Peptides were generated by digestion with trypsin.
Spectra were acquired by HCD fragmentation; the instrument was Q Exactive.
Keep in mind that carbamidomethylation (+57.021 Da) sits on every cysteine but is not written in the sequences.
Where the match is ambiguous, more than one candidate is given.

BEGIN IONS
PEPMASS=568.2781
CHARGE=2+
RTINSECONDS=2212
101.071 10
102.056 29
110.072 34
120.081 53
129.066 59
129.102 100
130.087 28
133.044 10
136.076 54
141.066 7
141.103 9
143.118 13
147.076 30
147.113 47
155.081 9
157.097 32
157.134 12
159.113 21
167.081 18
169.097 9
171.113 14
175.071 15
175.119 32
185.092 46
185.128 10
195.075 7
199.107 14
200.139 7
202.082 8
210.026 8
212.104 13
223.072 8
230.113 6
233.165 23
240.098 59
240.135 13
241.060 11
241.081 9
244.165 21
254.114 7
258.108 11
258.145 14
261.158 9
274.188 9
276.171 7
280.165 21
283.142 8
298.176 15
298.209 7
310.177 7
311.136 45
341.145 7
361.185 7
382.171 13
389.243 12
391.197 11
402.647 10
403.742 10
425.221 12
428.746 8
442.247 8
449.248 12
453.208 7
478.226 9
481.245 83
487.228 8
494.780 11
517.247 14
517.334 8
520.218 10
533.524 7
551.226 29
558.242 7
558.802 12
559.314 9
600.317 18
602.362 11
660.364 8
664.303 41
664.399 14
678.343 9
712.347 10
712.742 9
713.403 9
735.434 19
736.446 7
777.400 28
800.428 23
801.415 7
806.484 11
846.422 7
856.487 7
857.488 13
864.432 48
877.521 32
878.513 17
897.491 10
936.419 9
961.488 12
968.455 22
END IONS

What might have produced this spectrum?
- SSPSIICM[Oxidation]PK, probability 0.99

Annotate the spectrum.
129.102: y1-18
130.087: y1-17
133.044: Imm-C(cam)
147.076: a2
147.113: y1
175.071: b2
244.165: y2
254.114: b3-18
280.165: internal PSI-18
298.176: internal PSI
341.145: b4-18
391.197: y3
449.248: y8-64^2
481.245: y8^2
551.226: y4
600.317: y5-64
713.403: y6-64
777.400: y6
800.428: y7-64
846.422: y7-18
864.432: y7
897.491: y8-64
961.488: y8